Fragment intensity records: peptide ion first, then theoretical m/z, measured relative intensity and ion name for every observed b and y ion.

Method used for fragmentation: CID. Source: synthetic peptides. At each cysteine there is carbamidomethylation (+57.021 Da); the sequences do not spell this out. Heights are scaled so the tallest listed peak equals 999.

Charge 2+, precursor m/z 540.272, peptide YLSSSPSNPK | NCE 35
244.166	56	y2
277.155	314	b2
315.166	1	y6²⁺
358.208	12	y3
364.187	75	b3
402.198	10	y8²⁺
445.241	12	y4
451.219	22	b4
458.740	8	y9²⁺
629.325	92	y6
635.304	1	b6
716.357	106	y7
722.336	4	b7
803.389	999	y8
836.378	31	b8
916.473	15	y9
933.431	1	b9

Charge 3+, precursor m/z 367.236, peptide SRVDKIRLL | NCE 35
132.102	60	y1
201.147	5	y3²⁺
229.622	20	b4²⁺
244.140	155	b2
245.186	56	y2
257.689	249	y4²⁺
293.669	28	b5²⁺
321.737	703	y5²⁺
343.209	109	b3
350.211	173	b6²⁺
379.250	17	y6²⁺
401.287	652	y3
428.262	201	b7²⁺
428.784	201	y7²⁺
458.236	999	b4
484.804	282	b8²⁺
506.835	14	y8²⁺
514.371	889	y4
586.331	305	b5
642.466	24	y5
699.415	2	b6
757.493	2	y6

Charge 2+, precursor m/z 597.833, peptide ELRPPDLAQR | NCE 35
175.119	22	y1
243.134	8	b2
297.174	2	b5²⁺
303.178	7	y2
350.193	9	y6²⁺
374.215	15	y3
399.235	265	b3
411.229	7	b7²⁺
446.748	7	b8²⁺
476.770	44	y8²⁺
487.299	635	y4
496.288	15	b4
533.312	999	y9²⁺
602.326	20	y5
699.378	23	y6
708.367	523	b6
796.431	431	y7
821.452	24	b7
892.489	52	b8
952.532	7	y8
1020.547	70	b9
1065.616	1	y9

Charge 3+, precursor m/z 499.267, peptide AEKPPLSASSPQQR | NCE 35
152.092	1	y2²⁺
175.119	9	y1
201.087	23	b2
216.122	1	y3²⁺
262.147	3	b5²⁺
264.648	81	y4²⁺
303.178	12	y2
308.164	48	y5²⁺
318.689	14	b6²⁺
329.182	5	b3
351.680	51	y6²⁺
362.205	15	b7²⁺
387.199	25	y7²⁺
397.724	79	b8²⁺
430.715	44	y8²⁺
431.236	44	y3
441.240	78	b9²⁺
484.756	87	b10²⁺
487.257	999	y9²⁺
523.287	6	b5
528.289	359	y4
533.282	4	b11²⁺
535.783	2	y10²⁺
584.309	21	y11²⁺
597.312	10	b12²⁺
615.321	97	y5
636.372	59	b6
648.357	45	y12²⁺
661.341	13	b13²⁺
702.353	99	y6
712.878	9	y13²⁺
723.404	34	b7
773.390	8	y7
794.441	38	b8
860.422	11	y8
881.473	13	b9
968.505	18	b10
1065.557	2	b11
1193.616	2	b12

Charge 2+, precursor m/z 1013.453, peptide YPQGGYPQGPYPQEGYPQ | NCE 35
389.182	14	b3
407.193	24	y3
446.203	5	b4
464.214	19	y4
503.225	25	b5
593.257	37	y5
666.288	552	b6
721.315	2	y6
763.341	8	b7
818.368	567	y7
891.400	448	b8
948.421	68	b9
981.431	21	y8
1045.474	10	b10
1078.484	50	y9
1135.505	400	y10
1208.537	640	b11
1263.564	6	y11
1305.590	6	b12
1360.617	564	y12
1433.648	85	b13
1523.680	12	y13
1562.691	64	b14
1580.702	4	y14
1619.713	35	b15
1637.723	10	y15
1765.782	40	y16
1782.776	999	b16

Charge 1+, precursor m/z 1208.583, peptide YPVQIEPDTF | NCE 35
360.192	11	b3
382.161	1	y3
479.214	116	y4
488.250	119	b4
601.334	188	b5
608.256	35	y5
721.340	17	y6
730.377	999	b6
827.430	18	b7
849.399	63	y7
942.457	333	b8
948.467	18	y8
1043.504	154	b9
1045.520	26	y9

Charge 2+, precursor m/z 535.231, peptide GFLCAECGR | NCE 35
175.119	19	y1
205.097	150	b2
232.140	75	y2
261.110	10	y4²⁺
318.181	208	b3
376.644	154	y6²⁺
392.171	246	y3
433.186	999	y7²⁺
478.212	202	b4
506.721	134	y8²⁺
521.214	414	y4
549.249	141	b5
592.251	531	y5
678.292	151	b6
752.281	809	y6
838.322	91	b7
865.365	170	y7
895.344	25	b8
1012.434	1	y8

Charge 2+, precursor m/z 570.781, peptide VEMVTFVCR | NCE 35
175.119	19	y1
229.118	338	b2
291.147	1	y4²⁺
335.150	167	y2
341.671	9	y5²⁺
360.159	292	b3
391.205	3	y6²⁺
434.218	262	y3
456.725	222	y7²⁺
459.227	364	b4
521.246	32	y8²⁺
560.275	152	b5
581.286	368	y4
682.334	999	y5
707.343	148	b6
781.403	364	y6
806.412	77	b7
912.443	836	y7
966.442	53	b8
1041.486	23	y8

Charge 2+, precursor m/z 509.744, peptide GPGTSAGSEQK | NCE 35
147.113	46	y1
155.081	34	b2
212.103	86	b3
275.171	165	y2
310.156	22	y6²⁺
313.151	340	b4
353.672	17	y7²⁺
400.183	170	b5
404.196	27	y8²⁺
404.214	27	y3
432.707	53	y9²⁺
471.220	686	b6
481.233	693	y10²⁺
491.246	682	y4
528.241	999	b7
548.267	682	y5
615.273	26	b8
619.305	605	y6
706.337	904	y7
744.316	84	b9
807.384	234	y8
864.406	405	y9
872.374	68	b10

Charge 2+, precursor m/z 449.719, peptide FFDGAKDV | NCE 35
233.113	29	y2
245.137	3	y5²⁺
295.144	331	b2
302.650	3	y6²⁺
333.666	4	b6²⁺
361.208	39	y3
376.185	9	y7²⁺
391.179	71	b7²⁺
410.171	113	b3
432.245	69	y4
467.193	10	b4
489.267	171	y5
538.230	33	b5
604.294	999	y6
666.325	26	b6
751.362	60	y7
781.352	52	b7

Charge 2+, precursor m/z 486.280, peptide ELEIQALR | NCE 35
175.119	347	y1
243.134	115	b2
244.153	17	y4²⁺
288.203	399	y2
300.695	64	y5²⁺
359.240	999	y3
365.216	90	y6²⁺
372.177	92	b3
487.299	10	y4
600.383	422	y5
613.319	33	b5
684.356	32	b6
729.425	276	y6
797.440	39	b7
842.509	3	y7